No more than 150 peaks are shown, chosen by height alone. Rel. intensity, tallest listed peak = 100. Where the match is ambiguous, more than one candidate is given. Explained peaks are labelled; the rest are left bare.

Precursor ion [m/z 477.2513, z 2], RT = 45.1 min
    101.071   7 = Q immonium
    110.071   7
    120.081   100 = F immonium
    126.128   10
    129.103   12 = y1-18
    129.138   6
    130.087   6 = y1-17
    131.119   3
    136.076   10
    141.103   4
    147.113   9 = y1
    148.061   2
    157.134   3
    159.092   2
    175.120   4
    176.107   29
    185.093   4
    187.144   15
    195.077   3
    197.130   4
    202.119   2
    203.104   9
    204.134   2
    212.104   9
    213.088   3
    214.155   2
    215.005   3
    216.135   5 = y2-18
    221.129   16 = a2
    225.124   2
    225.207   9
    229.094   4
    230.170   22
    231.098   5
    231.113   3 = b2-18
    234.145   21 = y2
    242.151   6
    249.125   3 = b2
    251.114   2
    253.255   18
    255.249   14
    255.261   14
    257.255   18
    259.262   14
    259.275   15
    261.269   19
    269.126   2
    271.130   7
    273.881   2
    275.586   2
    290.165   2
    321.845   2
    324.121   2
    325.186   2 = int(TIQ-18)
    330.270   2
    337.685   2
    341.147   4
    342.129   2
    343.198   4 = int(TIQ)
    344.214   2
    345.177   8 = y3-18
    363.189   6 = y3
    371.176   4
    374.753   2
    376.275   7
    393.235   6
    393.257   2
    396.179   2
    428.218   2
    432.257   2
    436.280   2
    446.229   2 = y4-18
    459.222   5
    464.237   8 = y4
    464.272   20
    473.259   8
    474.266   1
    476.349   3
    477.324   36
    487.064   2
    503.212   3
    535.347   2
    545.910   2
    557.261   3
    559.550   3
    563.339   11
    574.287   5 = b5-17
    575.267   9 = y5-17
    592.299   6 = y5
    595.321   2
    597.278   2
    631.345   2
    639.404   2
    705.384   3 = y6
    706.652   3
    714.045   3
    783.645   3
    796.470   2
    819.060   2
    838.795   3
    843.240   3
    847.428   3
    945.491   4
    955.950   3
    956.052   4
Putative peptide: FTIQTESK, 99%
Modified residues: none
Mass error: +1.6 ppm
Matched intensity: 32%
Residues the ladder does not order: F1-T2

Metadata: The sample was taken from Mytilus galloprovincialis. Experimental condition: run type: fraction series; material: hemocytes; tmt mix: 5 control and 5 Vibrio splendidus infected pools; fraction: high pH fraction 2. Proteins were digested with trypsin. The spectra were recorded on LTQ Orbitrap Elite.